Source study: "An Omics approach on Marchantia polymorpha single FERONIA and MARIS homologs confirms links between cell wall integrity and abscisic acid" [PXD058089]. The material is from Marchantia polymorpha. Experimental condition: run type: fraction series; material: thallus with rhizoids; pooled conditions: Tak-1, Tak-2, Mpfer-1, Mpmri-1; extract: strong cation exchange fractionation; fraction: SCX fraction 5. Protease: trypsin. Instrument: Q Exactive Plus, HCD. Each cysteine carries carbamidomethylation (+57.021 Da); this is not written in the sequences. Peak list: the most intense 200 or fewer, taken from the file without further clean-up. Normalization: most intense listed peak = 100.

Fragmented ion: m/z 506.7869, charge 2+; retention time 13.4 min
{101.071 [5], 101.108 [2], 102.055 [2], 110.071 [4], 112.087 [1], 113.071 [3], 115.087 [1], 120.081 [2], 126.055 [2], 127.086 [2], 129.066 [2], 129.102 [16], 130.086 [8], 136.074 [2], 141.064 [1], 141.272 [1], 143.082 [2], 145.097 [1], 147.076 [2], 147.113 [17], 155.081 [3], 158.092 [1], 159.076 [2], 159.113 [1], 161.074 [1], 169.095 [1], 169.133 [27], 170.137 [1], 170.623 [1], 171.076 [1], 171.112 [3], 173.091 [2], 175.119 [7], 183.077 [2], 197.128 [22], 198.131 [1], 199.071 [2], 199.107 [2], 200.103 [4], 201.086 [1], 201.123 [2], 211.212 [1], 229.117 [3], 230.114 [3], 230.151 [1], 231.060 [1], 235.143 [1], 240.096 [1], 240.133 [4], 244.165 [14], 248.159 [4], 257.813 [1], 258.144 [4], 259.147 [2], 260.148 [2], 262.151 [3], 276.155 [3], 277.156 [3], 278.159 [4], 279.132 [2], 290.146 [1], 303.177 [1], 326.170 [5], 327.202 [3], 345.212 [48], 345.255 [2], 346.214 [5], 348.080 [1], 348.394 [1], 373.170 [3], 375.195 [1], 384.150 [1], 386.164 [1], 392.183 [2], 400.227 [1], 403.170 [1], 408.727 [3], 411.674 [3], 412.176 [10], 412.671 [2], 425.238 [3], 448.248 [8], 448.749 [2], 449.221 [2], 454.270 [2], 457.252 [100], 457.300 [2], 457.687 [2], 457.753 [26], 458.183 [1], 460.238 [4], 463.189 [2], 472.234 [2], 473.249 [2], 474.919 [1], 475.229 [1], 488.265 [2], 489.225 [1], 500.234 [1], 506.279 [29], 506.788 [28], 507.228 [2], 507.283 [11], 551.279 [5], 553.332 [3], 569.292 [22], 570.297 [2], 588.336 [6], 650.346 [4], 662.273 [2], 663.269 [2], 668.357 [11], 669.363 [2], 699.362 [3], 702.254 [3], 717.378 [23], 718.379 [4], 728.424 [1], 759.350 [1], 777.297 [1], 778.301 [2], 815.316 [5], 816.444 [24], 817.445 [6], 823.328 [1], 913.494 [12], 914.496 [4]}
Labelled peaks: 457.252: y(8)++, 345.212: y(3)+, 506.788: parent++, 169.133: a(2)+, 457.753: y(8)++ isotope, 816.444: y(7)+, 717.378: y(6)+, 197.128: b(2)+, 569.292: int PVEKD, 147.113: y(1)+, 129.102: y(1)-H2O+, 913.494: y(8)+, 668.357: b(6)+, 448.248: y(8)-H2O++, 130.086: y(1)-NH3+, 817.445: y(7)+ isotope, 588.336: y(5)+, 326.170: b(6)-NH3++, 346.214: y(3)+ isotope, 460.238: y(4)+, 718.379: y(6)+ isotope, 248.159: y(2)+, 258.144: int EK, 650.346: b(6)-H2O+, 914.496: y(8)+ isotope, 240.133: int EK-H2O, 373.170: int EKD, 425.238: b(4)+, 327.202: y(3)-H2O+, 171.112: int PT-CO, 408.727: y(7)++, 229.117: int VE, 553.332: b(5)+, 699.362: y(6)-H2O+, 199.107: int PT, 448.749: y(8)-H2O++ isotope, 570.297: int PVEKD isotope, 669.363: b(6)+ isotope, 201.123: int VE-CO, 102.055: E immonium, 259.147: int EK isotope, 101.108: K immonium, 230.151: y(2)-H2O+, 170.137: a(2)+ isotope, 198.131: b(2)+ isotope
Likeliest peptide: VPVEKDPTK (very high)
Modifications: none
Calculated mass: 1011.5601 Da
Error: -0.8 ppm
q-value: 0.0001